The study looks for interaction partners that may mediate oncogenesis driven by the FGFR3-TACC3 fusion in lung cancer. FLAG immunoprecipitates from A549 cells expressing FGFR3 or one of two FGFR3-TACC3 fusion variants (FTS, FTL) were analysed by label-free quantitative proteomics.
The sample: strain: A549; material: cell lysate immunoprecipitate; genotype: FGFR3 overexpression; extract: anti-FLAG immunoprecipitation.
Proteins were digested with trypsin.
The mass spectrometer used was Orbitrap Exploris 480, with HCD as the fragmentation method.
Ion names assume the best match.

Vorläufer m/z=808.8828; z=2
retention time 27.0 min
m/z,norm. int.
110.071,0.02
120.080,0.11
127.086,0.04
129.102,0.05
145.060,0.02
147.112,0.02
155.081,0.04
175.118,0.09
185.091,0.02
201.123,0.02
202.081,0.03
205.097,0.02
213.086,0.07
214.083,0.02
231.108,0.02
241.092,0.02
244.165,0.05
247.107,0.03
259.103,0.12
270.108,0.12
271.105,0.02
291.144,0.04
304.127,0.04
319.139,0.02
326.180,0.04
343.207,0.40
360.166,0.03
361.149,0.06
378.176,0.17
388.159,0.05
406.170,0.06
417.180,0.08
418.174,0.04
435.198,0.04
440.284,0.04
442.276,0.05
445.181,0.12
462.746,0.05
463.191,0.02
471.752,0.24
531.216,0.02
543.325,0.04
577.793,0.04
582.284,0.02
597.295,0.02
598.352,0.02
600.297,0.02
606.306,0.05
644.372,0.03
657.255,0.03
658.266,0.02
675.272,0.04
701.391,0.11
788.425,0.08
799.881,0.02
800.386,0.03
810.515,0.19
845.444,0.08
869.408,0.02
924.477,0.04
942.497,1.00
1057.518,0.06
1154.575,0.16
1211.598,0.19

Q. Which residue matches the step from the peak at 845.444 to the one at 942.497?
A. They sit 97.053 apart, and that matches proline (P) (residue mass 97.053).

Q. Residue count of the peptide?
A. Length: 18 residues.

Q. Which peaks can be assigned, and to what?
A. imm F at 120.080 | internal GP-CO at 127.086 | b(2) at 145.060 | internal GP at 155.081 | y(1) at 175.118 | internal PD-CO at 185.091 | internal TV at 201.123 | b(3) at 202.081 | internal GF at 205.097 | internal PD at 213.086 | a(4) at 231.108 | b(4)-H2O at 241.092 | b(4) at 259.103 | internal GPD at 270.108 | internal GGGF at 319.139 | y(3)-NH3 at 326.180 | y(3) at 343.207 | a(5) at 378.176 | b(5)-H2O at 388.159 | b(5) at 406.170 | a(6) at 435.198 | y(4) at 442.276 | b(6)-H2O at 445.181 | y(10)-H2O(2+) at 462.746 | b(6) at 463.191 | y(10)(2+) at 471.752 | y(5) at 543.325 | y(12)(2+) at 577.793 | y(13)-H2O(2+) at 597.295 | y(13)(2+) at 606.306 | y(6) at 644.372 | b(8)-H2O at 657.255 | b(8) at 675.272 | y(7) at 701.391 | y(8) at 788.425 | parent-H2O(2+) at 799.881 | parent-H2O(2+) 13C at 800.386 | y(9) at 845.444 | y(10) at 942.497 | y(11) at 1057.518 | y(12) at 1154.575 | y(13) at 1211.598

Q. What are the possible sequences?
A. SGGGFGPDPGSGTTVPAR [secure, 99%]

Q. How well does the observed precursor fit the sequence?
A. The theoretical value, m/z 808.8868, yields a relative error of -4.9 ppm.

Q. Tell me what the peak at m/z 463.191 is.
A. The peak at m/z 463.191 belongs to b(6), i.e. the first 6 residues (SGGGFG), charge 1+.

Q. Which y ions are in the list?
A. y1, y3, y4, y5, y6, y7, y8, y9, y10, y11, y12 and y13.